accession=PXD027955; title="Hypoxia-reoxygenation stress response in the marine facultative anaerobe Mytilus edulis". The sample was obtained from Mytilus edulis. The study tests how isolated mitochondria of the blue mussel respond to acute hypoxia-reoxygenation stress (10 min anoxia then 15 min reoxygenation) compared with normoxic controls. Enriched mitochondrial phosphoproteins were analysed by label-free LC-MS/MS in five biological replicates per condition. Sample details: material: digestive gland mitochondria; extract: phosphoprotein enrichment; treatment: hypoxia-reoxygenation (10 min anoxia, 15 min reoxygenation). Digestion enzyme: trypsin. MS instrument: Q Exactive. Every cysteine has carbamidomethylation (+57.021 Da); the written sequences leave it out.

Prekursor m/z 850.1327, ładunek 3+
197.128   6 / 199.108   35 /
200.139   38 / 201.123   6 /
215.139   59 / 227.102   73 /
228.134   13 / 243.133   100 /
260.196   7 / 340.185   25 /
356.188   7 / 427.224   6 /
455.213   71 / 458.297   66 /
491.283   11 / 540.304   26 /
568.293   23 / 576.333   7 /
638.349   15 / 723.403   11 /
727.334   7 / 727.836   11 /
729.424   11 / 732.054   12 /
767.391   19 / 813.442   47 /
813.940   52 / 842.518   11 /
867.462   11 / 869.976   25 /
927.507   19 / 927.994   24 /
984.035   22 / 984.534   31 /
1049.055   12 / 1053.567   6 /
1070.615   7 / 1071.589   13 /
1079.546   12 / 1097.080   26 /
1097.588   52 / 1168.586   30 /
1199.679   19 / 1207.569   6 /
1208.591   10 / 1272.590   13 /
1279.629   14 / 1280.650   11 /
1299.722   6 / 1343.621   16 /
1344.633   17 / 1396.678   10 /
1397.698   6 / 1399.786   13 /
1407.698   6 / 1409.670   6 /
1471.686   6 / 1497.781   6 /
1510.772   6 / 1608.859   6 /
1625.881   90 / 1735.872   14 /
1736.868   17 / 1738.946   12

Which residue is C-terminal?
K, lysine.

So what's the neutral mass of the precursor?
2547.376 Da [(m/z − 1.00728) × 3].

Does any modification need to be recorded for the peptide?
No modification to report.

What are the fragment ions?
* 260.196 = y2
* 458.297 = y4
* 729.424 = y6
* 842.518 = y7
* 1070.615 = y9
* 1199.679 = y10
* 1399.786 = y12
* 1625.881 = y14
* 813.442 = y14^2
* 1738.946 = y15
* 869.976 = y15^2
* 927.507 = y16^2
* 984.035 = y17^2
* 1097.080 = y19^2
* 243.133 = b2
* 1608.859 = y14-17
* 215.139 = a2
* 340.185 = int(EIP)
* 455.213 = int(PEID)
* 568.293 = int(PEIDL)
* 813.940 = y14^2 isotope
* 984.534 = y17^2 isotope
* 1097.588 = y19^2 isotope

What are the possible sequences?
LEIPEIDLPETVEEVLRDPTLK
Confidence: confident

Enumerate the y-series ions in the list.
y2, y4, y6, y7, y9, y10, y12, y14, y15, y16, y17 and y19.

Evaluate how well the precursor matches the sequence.
Since the calculated m/z is 850.1301, the error works out to +3.1 ppm.